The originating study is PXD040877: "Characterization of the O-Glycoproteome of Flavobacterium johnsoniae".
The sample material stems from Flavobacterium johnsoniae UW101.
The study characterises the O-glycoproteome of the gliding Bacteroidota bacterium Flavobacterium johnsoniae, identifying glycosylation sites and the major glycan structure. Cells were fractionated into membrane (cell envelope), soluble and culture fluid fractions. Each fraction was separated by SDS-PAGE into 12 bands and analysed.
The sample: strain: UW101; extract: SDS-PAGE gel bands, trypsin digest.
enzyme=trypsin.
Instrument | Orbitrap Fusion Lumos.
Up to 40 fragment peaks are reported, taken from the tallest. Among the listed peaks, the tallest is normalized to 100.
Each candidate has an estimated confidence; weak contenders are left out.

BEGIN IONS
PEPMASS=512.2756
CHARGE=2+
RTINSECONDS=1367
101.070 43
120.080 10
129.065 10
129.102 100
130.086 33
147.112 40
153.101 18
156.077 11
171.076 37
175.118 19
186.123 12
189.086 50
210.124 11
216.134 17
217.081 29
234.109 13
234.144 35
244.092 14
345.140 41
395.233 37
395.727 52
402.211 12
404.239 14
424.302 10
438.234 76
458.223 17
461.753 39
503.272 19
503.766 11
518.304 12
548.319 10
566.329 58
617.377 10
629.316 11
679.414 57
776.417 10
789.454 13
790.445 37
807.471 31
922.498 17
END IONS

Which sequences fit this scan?
TDQLKGFSK
Assignment confidence: 99%
Other contenders: none close

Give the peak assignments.
101.070: imm. Q, 120.080: imm. F, 129.102: y(1)-H2O, 130.086: y(1)-NH3, 147.112: y(1), 186.123: KG internal, 189.086: a(2), 216.134: y(2)-H2O, 217.081: b(2), 234.144: y(2), 244.092: DQ internal, 345.140: b(3), 395.233: y(7)-H2O++, 395.727: y(7)-NH3++, 404.239: y(7)++, 438.234: y(4), 458.223: b(4), 461.753: y(8)++, 503.272: precursor-H2O++, 503.766: precursor-NH3++, 548.319: y(5)-H2O, 566.329: y(5), 679.414: y(6), 789.454: y(7)-H2O, 790.445: y(7)-NH3, 807.471: y(7), 922.498: y(8)

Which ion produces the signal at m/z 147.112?
The ion at m/z 147.112 is y(1), corresponding to the last residue (K), charge 1+.

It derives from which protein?
Predicted NADH:flavin oxidoreductase/NADH oxidase (Fjoh_3385, A5FEG6), residues 351 to 359.